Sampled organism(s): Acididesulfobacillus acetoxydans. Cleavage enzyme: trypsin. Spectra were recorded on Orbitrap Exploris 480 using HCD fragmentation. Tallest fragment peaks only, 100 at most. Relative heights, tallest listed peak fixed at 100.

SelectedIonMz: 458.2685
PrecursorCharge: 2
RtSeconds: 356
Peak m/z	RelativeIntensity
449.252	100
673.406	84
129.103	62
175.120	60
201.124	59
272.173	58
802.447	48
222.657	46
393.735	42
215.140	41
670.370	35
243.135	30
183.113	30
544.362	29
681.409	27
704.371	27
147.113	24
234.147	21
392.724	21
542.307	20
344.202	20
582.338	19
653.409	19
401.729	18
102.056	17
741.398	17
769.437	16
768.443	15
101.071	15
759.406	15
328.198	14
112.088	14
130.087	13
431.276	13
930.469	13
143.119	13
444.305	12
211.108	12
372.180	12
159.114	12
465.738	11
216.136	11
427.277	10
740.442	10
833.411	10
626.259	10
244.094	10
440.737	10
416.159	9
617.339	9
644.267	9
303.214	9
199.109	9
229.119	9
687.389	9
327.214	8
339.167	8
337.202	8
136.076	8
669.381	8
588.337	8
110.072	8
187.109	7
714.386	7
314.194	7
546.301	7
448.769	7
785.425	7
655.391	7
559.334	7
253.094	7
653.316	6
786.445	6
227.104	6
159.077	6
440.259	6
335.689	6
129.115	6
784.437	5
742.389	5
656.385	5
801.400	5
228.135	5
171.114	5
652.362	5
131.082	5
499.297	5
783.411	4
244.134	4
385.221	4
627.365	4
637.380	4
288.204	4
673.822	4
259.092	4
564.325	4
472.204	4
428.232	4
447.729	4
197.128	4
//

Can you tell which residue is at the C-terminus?
Arginine [R].

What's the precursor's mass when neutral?
In daltons, 914.522, from (m/z − 1.00728) × 2.

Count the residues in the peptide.
Residue count: 7.

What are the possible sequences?
1. LEEIQKR	0.99

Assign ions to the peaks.
101.07 Imm-Q | 102.06 Imm-E | 112.09 Imm-R-NH3 | 129.12 Imm-R | 175.12 y1 | 215.14 a2 | 243.14 b2 | 303.21 y2 | 328.20 y5-H2O²⁺ | 337.20 y5²⁺ | 372.18 b3 | 392.72 y6-H2O²⁺ | 401.73 y6²⁺ | 431.28 y3 | 544.36 y4 | 655.39 y5-H2O | 656.39 y5-NH3 | 673.41 y5 | 784.44 y6-H2O | 785.43 y6-NH3 | 802.45 y6

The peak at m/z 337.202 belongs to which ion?
That's y5²⁺ at m/z 337.202, in other words the last 5 residues (EIQKR), charge 2+.

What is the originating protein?
BREX system P-loop protein BrxC (DEACI_0022, A0A8S0WR72), residues 557 to 563.

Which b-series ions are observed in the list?
b2 and b3.

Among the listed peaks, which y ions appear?
y1, y2, y3, y4, y5 and y6.